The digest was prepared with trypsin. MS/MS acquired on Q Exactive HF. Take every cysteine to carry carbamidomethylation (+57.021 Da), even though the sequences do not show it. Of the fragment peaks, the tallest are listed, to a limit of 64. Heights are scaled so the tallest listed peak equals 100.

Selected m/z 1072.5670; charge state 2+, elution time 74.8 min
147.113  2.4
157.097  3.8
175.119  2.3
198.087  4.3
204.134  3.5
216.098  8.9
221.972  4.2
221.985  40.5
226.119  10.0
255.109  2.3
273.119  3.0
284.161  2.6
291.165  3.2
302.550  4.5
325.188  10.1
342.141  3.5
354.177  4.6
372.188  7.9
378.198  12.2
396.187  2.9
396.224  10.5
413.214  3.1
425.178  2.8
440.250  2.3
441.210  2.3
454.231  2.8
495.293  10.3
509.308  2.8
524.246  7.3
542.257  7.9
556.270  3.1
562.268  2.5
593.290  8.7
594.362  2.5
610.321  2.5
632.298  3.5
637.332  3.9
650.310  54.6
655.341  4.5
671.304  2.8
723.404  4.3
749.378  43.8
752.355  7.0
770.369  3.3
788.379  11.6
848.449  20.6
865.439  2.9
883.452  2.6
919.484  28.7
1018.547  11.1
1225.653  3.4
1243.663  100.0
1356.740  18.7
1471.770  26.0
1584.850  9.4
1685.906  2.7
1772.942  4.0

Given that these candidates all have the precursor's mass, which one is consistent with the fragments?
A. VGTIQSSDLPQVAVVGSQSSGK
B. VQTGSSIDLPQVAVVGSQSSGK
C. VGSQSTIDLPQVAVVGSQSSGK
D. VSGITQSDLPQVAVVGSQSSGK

Best fit: C

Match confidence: 99%
Assigned peaks:
mz,ion
147.113,y1 +K
204.134,y2 +G
291.165,y3 +S
378.198,y4 +S
593.290,y6 +SQ
650.310,y7 +G
749.378,y8 +V
848.449,y9 +V
919.484,y10 +A
1018.547,y11 +V
1243.663,y13 +PQ
1356.740,y14 +L
1471.770,y15 +D
1584.850,y16 +I
1685.906,y17 +T
1772.942,y18 +S
157.097,b2 +VG
372.188,b4 +SQ
788.379,b8
1225.653,b12
632.298,y7-H2O
226.119,b3-H2O
354.177,b4-H2O
441.210,b5-H2O
542.257,b6-H2O
655.341,b7-H2O
770.369,b8-H2O
883.452,b9-H2O
198.087,int(SQ-H2O)
216.098,int(SQ)
255.109,int(GSQ-H2O)
273.119,int(GSQ)
325.188,int(PQV)
396.224,int(PQVA)
454.231,int(DLPQ)
495.293,int(PQVAV)
594.362,int(PQVAVV)